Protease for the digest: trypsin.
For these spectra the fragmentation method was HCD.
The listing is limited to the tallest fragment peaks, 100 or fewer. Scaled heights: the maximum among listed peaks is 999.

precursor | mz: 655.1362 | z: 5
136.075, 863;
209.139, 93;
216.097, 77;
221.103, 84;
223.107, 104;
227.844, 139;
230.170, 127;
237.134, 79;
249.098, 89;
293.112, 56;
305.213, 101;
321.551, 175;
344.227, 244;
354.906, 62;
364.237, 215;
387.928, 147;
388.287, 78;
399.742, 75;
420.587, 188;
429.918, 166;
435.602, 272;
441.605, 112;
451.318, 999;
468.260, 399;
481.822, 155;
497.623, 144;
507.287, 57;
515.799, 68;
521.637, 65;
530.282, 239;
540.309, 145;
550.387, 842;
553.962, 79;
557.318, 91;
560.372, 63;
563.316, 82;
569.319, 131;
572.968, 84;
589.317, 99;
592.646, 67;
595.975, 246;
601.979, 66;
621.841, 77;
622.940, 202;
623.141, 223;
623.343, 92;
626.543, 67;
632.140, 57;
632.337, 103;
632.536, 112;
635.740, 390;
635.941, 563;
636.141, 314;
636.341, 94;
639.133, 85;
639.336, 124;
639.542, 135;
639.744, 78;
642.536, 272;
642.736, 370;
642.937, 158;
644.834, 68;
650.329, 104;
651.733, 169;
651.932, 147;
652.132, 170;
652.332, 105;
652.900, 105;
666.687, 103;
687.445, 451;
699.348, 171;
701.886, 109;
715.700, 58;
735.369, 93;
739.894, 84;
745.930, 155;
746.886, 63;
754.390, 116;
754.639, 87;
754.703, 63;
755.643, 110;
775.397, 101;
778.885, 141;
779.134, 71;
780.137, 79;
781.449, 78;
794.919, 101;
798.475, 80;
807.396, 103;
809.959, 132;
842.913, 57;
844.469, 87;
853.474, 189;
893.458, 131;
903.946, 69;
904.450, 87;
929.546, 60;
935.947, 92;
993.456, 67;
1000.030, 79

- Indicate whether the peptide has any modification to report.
  Yes, list a TMTpro tag on the N-terminus, a TMTpro tag on K2, phosphorylation on S3, oxidation on M14 and a TMTpro tag on K20.

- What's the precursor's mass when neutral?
  3270.645 Da, the result of (m/z minus 1.00728) times 5.

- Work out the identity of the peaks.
  451.318,y1 +K(+304.21)
550.387,y2 +V
687.445,y3 +H
344.227,y3(2+)
929.546,y5 +NQ
515.799,y6(2+) +T
589.317,y7(2+) +M(+15.99)
735.369,y9(2+) +YE
778.885,y10(2+) +S
807.396,y11(2+) +G
842.913,y12(2+) +A
935.947,y14(2+) +GE
429.918,b5(3+)
798.475,y4-NH3
399.742,y4-NH3(2+)
507.287,y6-NH3(2+)
557.318,y7-CH4SO(2+)
644.834,y8-H2O(2+)
746.886,y10-CH4SO(2+)
775.397,y11-CH4SO(2+)
903.946,y14-CH4SO(2+)
481.822,b3-H3PO4(2+)
893.458,b11-NH3(2+)
651.733,precursor-NH3(5+)
216.097,int. AGS
136.075,immonium Y
305.213,intact tag
651.932,precursor-NH3(5+) isotope
652.132,precursor-NH3(5+) 2nd isotope
652.332,precursor-NH3(5+) 3rd isotope
904.450,y14-CH4SO(2+) isotope

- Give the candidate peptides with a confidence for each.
  (+304.21)-RK(+304.21)S(+79.97)QVNGEAGSYEM(+15.99)TNQHVK(+304.21)
Reliability: 0.90
Next best: none close

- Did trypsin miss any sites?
  The count is 2, after R1 and K2.

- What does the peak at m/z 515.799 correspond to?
  That's y6(2+) at m/z 515.799, in other words the last 6 residues (TNQHVK), charge 2+.

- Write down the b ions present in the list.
  b5.